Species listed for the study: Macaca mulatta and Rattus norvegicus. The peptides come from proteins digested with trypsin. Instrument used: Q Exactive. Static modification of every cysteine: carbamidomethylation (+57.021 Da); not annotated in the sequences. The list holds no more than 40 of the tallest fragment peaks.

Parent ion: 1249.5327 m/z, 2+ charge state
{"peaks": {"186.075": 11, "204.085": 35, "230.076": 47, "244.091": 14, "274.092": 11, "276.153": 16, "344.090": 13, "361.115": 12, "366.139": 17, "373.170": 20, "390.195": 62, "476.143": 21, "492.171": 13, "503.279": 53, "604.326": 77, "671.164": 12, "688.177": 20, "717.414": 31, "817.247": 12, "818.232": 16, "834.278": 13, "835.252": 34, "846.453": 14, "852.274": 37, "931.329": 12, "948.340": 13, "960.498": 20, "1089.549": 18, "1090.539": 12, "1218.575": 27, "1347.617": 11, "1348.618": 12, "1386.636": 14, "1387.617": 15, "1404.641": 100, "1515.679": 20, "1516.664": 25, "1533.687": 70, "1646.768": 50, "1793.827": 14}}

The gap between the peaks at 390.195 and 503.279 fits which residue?
The gap is 113.084, which matches leucine or isoleucine (L/I), residue mass 113.084.

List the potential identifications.
DNMDDNFLEGEEENELTLNEK [99%]

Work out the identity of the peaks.
m/z 230.076: b2
m/z 244.091: int(EN)
m/z 276.153: y2
m/z 344.090: b3-NH3
m/z 361.115: b3
m/z 373.170: y3-NH3
m/z 390.195: y3
m/z 476.143: b4
m/z 492.171: int(DDNF)
m/z 503.279: y4
m/z 604.326: y5
m/z 688.177: b6-NH3
m/z 717.414: y6
m/z 835.252: b7-NH3
m/z 846.453: y7
m/z 852.274: b7
m/z 948.340: b8-NH3
m/z 960.498: y8
m/z 1218.575: y10
m/z 1347.617: y11
m/z 1348.618: y11 isotope
m/z 1386.636: y12-H2O
m/z 1387.617: y12-NH3
m/z 1404.641: y12
m/z 1515.679: y13-H2O
m/z 1516.664: y13-NH3
m/z 1533.687: y13
m/z 1646.768: y14
m/z 1793.827: y15